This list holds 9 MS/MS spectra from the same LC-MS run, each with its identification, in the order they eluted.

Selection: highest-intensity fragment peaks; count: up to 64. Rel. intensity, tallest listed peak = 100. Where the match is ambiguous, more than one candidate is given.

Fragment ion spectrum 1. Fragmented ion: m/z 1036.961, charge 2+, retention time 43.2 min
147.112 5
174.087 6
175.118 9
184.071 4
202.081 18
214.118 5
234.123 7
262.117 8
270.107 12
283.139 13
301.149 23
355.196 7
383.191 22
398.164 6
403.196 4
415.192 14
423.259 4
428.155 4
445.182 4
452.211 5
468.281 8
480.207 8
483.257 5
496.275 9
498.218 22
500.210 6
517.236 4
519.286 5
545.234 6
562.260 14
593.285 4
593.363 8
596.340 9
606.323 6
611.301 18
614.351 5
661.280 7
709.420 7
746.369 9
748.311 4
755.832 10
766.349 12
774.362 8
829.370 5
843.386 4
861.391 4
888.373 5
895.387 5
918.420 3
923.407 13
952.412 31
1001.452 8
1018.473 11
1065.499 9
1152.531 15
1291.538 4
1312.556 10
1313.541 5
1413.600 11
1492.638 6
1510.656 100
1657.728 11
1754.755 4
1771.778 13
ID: NSVNFPTC[Carbamidomethyl]SLGEC[Carbamidomethyl]SGSTVR via the M+1 peak (99%)
Modifications: carbamidomethylation on C8 and carbamidomethylation on C13
Chemical formula: C83H134N26O32S2
Ions assigned: y14+ at 1510.66 | y9+ at 952.41 | b3+ at 301.15 | b2+ at 202.08 | y11+ at 1152.53 | b4+ at 415.19 | b5+ at 562.26 | y16+ at 1771.78 | b3-H2O+ at 283.14 | y7+ at 766.35 | y15+ at 1657.73 | y13+ at 1413.60 | y14++ at 755.83 | y12+ at 1312.56 | y1+ at 175.12 | y10+ at 1065.50 | int. NF at 262.12 | int. NF-CO at 234.12 | y14-H2O+ at 1492.64 | y6+ at 606.32 | b5-NH3+ at 545.23 | a2+ at 174.09 | b4-NH3+ at 398.16 | y8+ at 895.39 | int. VN at 214.12 | y5+ at 519.29 | y15++ at 829.37 | b2-H2O+ at 184.07 | y16-NH3+ at 1754.76

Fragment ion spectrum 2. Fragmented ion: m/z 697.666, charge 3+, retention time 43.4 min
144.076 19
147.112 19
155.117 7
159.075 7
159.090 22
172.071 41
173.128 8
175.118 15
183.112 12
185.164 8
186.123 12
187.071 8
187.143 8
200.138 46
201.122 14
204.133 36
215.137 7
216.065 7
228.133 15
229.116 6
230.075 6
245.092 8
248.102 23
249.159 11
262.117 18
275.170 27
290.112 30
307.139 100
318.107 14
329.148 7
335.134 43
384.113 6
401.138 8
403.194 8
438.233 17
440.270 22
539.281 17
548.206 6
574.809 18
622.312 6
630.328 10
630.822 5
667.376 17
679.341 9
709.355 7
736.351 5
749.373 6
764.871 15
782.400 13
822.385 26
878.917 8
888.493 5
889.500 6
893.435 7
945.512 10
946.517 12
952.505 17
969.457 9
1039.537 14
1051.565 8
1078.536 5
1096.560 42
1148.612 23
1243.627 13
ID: [Carbamidomethyl]-NYIDGGGNFGSGLDKTYAGK (90%)
Modifications: carbamidomethylation on the N-terminus
Chemical formula: C91H135N25O32
Ions assigned: a2+ at 307.14 | b2+ at 335.13 | y11+ at 1096.56 | b1+ at 172.07 | y2+ at 204.13 | y3+ at 275.17 | y17++ at 822.39 | y1+ at 147.11 | a1+ at 144.08 | int. NF at 262.12 | y4+ at 438.23 | y9+ at 952.51 | y5+ at 539.28 | y6+ at 667.38 | y16++ at 764.87 | b2-NH3+ at 318.11 | int. ID-CO at 201.12 | y10+ at 1039.54 | y7+ at 782.40 | y12+ at 1243.63 | y2-H2O+ at 186.12 | y13++ at 679.34 | y18++ at 878.92 | int. ID at 229.12 | int. DGG at 230.08 | y12++ at 622.31

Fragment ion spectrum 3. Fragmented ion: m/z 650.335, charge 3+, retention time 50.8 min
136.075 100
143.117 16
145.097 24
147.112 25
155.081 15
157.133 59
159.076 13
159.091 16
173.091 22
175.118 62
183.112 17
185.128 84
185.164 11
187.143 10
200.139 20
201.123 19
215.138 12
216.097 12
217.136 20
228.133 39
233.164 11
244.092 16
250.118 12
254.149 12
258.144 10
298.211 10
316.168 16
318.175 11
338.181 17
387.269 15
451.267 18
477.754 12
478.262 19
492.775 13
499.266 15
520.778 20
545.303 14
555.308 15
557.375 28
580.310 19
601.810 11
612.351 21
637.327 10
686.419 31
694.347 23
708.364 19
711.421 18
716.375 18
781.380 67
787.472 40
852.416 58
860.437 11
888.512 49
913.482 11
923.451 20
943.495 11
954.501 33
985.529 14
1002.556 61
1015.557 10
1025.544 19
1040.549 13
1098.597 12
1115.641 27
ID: LTFHLVAGDAAASNELYR via the M+1 peak (99%)
Modifications: none
Chemical formula: C87H134N24O27
Ions assigned: imm. Y at 136.08 | y6+ at 781.38 | y1+ at 175.12 | y7+ at 852.42 | int. VAG at 228.13 | b9+ at 954.50 | y5+ at 694.35 | b5+ at 612.35 | y8+ at 923.45 | y4+ at 580.31 | b10+ at 1025.54 | y14-H2O++ at 716.38 | b6+ at 711.42 | y3+ at 451.27 | y2+ at 338.18 | int. AGD at 244.09 | b4+ at 499.27 | b2+ at 215.14 | b9++ at 477.75 | a2+ at 187.14

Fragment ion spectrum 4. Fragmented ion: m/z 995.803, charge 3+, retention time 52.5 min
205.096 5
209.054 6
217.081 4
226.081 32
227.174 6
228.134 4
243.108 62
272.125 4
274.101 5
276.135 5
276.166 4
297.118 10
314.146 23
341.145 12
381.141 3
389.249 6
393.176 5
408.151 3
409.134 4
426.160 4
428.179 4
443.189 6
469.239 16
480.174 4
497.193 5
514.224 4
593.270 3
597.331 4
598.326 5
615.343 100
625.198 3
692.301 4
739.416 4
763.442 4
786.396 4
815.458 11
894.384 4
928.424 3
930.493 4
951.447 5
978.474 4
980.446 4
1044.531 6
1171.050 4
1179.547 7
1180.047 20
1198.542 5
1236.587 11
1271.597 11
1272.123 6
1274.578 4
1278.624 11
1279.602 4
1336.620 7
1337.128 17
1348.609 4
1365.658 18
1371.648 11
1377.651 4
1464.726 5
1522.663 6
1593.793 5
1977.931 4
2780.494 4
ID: NQAEALC[Carbamidomethyl]FEAEKEVSSFNDTVPENKK via the M+1 peak (99%)
Modifications: carbamidomethylation on C7
Chemical formula: C127H198N34O47S
Ions assigned: y5+ at 615.34 | b2+ at 243.11 | b2-NH3+ at 226.08 | b3+ at 314.15 | y20++ iso1 at 1180.05 | y12+ at 1365.66 | int. PENK at 469.24 | int. PEN at 341.15 | y22++ at 1271.60 | y7+ at 815.46 | y24++ at 1371.65 | y11+ at 1278.62 | b3-NH3+ at 297.12 | y20++ at 1179.55 | y3+ at 389.25 | y9+ at 1044.53 | b4+ at 443.19 | y13+ at 1464.73 | y5-NH3+ at 598.33 | b5-NH3+ at 497.19 | int. AEA at 272.13 | b4-NH3+ at 426.16 | int. DT at 217.08 | y5-H2O+ at 597.33 | b5+ at 514.22 | y8+ at 930.49

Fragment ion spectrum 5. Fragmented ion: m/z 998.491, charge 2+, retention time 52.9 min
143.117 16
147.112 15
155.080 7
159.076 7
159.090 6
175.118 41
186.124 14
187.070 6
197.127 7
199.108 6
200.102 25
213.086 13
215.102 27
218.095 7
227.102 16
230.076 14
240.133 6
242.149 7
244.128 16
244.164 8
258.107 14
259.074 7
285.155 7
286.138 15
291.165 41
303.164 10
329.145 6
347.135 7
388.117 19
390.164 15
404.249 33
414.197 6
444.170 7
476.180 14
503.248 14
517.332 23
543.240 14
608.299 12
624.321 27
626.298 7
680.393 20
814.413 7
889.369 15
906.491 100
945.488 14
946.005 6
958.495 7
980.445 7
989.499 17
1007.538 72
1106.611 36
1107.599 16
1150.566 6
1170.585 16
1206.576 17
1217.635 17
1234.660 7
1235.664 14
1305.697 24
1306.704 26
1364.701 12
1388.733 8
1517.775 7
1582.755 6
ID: VDAQEM[Oxidation]AQVTPEYLLGSK via the M+1 peak (99%)
Modifications: oxidation on M6
Chemical formula: C86H139N21O31S
Ions assigned: y8+ at 906.49 | y9+ at 1007.54 | y3+ at 291.17 | y10+ at 1106.61 | y4+ at 404.25 | b2+ at 215.10 | y12+ iso1 at 1306.70 | int. AQ at 200.10 | y12+ at 1305.70 | y5+ at 517.33 | y6+ at 680.39 | y11-NH3+ at 1217.64 | int. PE at 227.10 | int. PEY at 390.16 | y1+ at 147.11 | b3+ at 286.14 | b8+ at 889.37 | b5+ at 543.24 | y11+ iso1 at 1235.66 | int. AQEM[Oxidation] at 476.18 | int. PEYL at 503.25 | int. QE at 258.11 | y13-CH4SO+ at 1388.73 | int. DAQE at 444.17 | y14-CH4SO+ at 1517.78 | int. M[Oxidation]AQ at 347.14 | int. DA-CO at 159.08 | y11+ at 1234.66 | int. AQE at 329.15 | int. DA at 187.07 | int. TP at 199.11 | b4+ at 414.20

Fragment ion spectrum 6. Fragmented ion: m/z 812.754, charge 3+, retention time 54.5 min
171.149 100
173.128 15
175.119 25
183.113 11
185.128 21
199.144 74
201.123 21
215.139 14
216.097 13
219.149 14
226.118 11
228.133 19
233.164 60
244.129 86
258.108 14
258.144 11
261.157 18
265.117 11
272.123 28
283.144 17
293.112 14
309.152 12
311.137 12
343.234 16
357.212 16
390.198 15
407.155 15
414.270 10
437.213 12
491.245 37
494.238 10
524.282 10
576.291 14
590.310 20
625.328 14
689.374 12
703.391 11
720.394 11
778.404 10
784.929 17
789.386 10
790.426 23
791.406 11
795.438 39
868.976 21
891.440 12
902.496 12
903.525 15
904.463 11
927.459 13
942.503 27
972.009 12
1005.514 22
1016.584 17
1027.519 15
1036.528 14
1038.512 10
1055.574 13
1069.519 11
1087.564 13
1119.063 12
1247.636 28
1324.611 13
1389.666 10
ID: VVVGDIASLKEGM[Oxidation]GC[Carbamidomethyl]LSLVTNEK via the M+1 peak (90%)
Modifications: oxidation on M13 and carbamidomethylation on C15
Chemical formula: C103H179N27O36S2
Ions assigned: a2+ at 171.15 | b2+ at 199.14 | y4+ at 491.25 | int. VGD at 272.12 | y7+ at 790.43 | y5+ at 590.31 | y8+ at 903.53 | y3+ at 390.20 | y12+ at 1324.61 | y21++ at 1119.06 | y16++ at 891.44 | y2-H2O+ at 258.14 | y6+ at 703.39 | y20++ at 1069.52 | y13-CH4SO+ at 1389.67

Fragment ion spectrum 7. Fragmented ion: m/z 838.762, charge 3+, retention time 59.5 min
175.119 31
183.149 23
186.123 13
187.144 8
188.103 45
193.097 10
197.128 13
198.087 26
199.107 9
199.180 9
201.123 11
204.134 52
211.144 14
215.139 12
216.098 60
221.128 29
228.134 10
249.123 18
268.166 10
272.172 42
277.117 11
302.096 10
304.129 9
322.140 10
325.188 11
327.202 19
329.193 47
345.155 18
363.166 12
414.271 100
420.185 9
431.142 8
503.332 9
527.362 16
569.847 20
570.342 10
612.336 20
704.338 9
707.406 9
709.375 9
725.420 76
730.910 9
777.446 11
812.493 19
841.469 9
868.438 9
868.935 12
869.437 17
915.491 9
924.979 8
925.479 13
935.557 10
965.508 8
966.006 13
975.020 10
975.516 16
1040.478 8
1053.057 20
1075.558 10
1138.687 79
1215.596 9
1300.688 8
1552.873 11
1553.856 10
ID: NTFGYTFEGDEIPTKGEVLPIGK via the M+2 peak (99%)
Modifications: none
Chemical formula: C115H174N26O37
Ions assigned: y4+ at 414.27 | y11+ at 1138.69 | b2+ at 216.10 | y2+ at 204.13 | a2+ at 188.10 | int. TF-CO at 221.13 | b2-H2O+ at 198.09 | int. IP-CO at 183.15 | y11++ at 569.85 | int. PTKGEV at 612.34 | int. PTK at 327.20 | y8+ at 812.49 | b3-H2O+ at 345.16 | int. TF at 249.12 | y5+ at 527.36 | int. IP at 211.14 | y2-H2O+ at 186.12 | y18++ iso1 at 966.01 | b3+ at 363.17 | int. FE at 277.12 | y15+ at 1552.87 | int. GYT at 322.14 | int. PIG at 268.17 | y20++ at 1075.56 | y16++ at 841.47 | int. GYT-H2O at 304.13 | b4+ at 420.19 | int. PT at 199.11 | y18++ at 965.51 | int. EGDE at 431.14

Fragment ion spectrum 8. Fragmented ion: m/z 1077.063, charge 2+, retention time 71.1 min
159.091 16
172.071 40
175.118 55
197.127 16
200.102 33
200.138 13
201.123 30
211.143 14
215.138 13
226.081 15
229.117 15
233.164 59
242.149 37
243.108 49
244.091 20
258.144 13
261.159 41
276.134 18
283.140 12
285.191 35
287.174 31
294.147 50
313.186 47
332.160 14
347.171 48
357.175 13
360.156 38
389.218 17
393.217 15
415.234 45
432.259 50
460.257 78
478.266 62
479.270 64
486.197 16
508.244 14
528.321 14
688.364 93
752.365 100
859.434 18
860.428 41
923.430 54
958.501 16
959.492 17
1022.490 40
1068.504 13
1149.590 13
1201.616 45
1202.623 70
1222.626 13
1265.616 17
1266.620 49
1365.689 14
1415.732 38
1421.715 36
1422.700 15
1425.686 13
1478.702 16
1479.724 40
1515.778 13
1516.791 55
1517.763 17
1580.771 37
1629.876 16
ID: FLAGAITGGVGSVVGNPFDVM[Oxidation]K via the M+1 peak (99%)
Modifications: oxidation on M21
Chemical formula: C97H154N24O29S
Ions assigned: y6+ at 752.37 | y6-CH4SO+ at 688.36 | b5+ at 460.26 | y12-CH4SO+ iso1 at 1202.62 | a2+ at 233.16 | y16-CH4SO+ iso1 at 1516.79 | y8+ at 923.43 | a5+ at 432.26 | y2+ at 294.15 | y12+ iso1 at 1266.62 | int. LAGA at 313.19 | y12-CH4SO+ at 1201.62 | b2+ at 261.16 | y9+ at 1022.49 | int. PFD at 360.16 | int. LAG at 242.15 | y14+ at 1421.72 | int. AGA at 200.10 | y8-CH4SO+ at 859.43 | y12+ at 1265.62 | b4+ at 389.22 | y9-CH4SO+ at 958.50 | y3+ at 393.22 | y4+ at 508.24 | y16-CH4SO+ at 1515.78

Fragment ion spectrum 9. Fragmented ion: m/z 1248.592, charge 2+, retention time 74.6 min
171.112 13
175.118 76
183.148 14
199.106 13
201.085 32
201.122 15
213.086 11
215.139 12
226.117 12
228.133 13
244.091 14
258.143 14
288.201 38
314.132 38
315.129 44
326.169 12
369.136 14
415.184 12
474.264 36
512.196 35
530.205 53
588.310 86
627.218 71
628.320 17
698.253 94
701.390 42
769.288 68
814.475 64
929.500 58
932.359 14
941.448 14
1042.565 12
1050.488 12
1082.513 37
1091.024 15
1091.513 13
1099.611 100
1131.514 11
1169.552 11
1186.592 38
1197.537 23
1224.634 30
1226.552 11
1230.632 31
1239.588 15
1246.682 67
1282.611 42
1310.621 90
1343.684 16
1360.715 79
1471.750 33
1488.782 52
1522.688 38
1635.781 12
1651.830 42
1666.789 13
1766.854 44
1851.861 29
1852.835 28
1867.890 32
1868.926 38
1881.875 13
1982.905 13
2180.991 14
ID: AENPTDTDYQNFGLDLINGEIR via the M+1 peak (99%)
Modifications: none
Chemical formula: C107H163N29O40
Ions assigned: y10+ at 1099.61 | y5+ at 588.31 | y12+ at 1360.72 | y1+ at 175.12 | y11+ at 1246.68 | y7+ at 814.48 | y8+ at 929.50 | int. PTDTD at 530.21 | y13+ at 1488.78 | y15+ at 1766.85 | b3+ at 315.13 | y6+ at 701.39 | y14+ at 1651.83 | int. PTD at 314.13 | y2+ at 288.20 | y19-NH3++ at 1082.51 | y4+ at 474.26 | y13-NH3+ at 1471.75 | y16+ at 1867.89 | b2+ at 201.09 | y12-NH3+ at 1343.68 | y19++ at 1091.02 | parent-NH3++ at 1239.59 | int. EN at 244.09 | int. IN at 228.13 | int. PT at 199.11 | int. GL at 171.11 | int. PTDT at 415.18

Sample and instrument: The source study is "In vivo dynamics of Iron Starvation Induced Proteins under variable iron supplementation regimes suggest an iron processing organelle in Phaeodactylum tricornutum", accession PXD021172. Sample species: Phaeodactylum tricornutum. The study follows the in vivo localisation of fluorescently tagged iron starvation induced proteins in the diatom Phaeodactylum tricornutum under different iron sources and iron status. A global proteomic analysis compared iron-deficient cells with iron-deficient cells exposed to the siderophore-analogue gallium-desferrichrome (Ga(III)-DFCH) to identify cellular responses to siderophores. Digestion: trypsin. MS instrument: Q Exactive Plus.